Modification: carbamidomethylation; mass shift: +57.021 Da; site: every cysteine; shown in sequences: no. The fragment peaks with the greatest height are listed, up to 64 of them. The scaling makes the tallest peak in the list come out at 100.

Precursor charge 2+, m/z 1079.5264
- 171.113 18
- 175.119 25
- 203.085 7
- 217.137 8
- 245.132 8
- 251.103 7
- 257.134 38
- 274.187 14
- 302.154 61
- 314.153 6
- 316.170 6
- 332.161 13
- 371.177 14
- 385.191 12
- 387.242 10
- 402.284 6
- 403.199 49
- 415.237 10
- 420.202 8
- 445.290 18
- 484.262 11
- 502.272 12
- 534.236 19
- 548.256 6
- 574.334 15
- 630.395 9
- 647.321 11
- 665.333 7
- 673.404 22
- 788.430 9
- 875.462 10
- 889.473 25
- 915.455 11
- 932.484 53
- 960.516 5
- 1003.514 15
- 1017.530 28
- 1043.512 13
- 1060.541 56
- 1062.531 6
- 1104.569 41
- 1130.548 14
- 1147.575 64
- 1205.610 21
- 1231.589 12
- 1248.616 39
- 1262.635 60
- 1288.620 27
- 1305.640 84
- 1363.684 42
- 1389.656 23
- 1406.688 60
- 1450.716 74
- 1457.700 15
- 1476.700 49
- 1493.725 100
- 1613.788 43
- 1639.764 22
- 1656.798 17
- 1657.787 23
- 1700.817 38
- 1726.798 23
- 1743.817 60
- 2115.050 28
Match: VAMLSYSTGTSGAGSDVEK[+43.0058]VR
Confidence: 0.90
Mods: carbamylation on K19 | Formula: C89H148N26O34S | Theoretical neutral mass: 2157.0372 Da | Matched intensity: 65% | Backbone bonds with an ion: 19 of 20 | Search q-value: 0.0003 | Observed mass: 2157.038 Da
Ions assigned: 171.113 b2; 175.119 y1; 203.085 internal-AM; 217.137 internal-ML-CO; 245.132 internal-ML; 251.103 internal-SY; 274.187 y2; 302.154 b3; 316.170 internal-AML; 387.242 a4; 403.199 internal-AMLS; 415.237 b4; 445.290 y3; 484.262 b5-H2O; 502.272 b5; 574.334 y4; 647.321 b6-H2O; 665.333 b6; 673.404 y5; 788.430 y6; 875.462 y7; 915.455 y8-NH3; 932.484 y8; 1003.514 y9; 1043.512 y10-NH3; 1060.541 y10; 1130.548 y11-NH3; 1147.575 y11; 1231.589 y12-NH3; 1248.616 y12; 1288.620 y13-NH3; 1305.640 y13; 1389.656 y14-NH3; 1406.688 y14; 1476.700 y15-NH3; 1493.725 y15; 1639.764 y16-NH3; 1656.798 y16; 1726.798 y17-NH3; 1743.817 y17

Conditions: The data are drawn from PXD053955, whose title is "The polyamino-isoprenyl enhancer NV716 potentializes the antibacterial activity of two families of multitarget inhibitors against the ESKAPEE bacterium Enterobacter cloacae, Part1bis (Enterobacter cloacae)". Sample from Enterobacter cloacae. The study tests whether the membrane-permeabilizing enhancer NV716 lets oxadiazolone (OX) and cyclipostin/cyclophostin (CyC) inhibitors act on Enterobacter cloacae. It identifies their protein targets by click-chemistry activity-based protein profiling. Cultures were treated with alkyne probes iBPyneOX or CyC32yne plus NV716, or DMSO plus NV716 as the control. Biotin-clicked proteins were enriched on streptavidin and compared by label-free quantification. Conditions of this sample: strain: ATCC 23355; material: cell lysate; extract: streptavidin enrichment of click-labelled proteins. Proteins were proteolysed with trypsin. What were the spectra measured on? Q Exactive Plus. Fragments with a clear isotope pattern were recalculated as singly charged ions.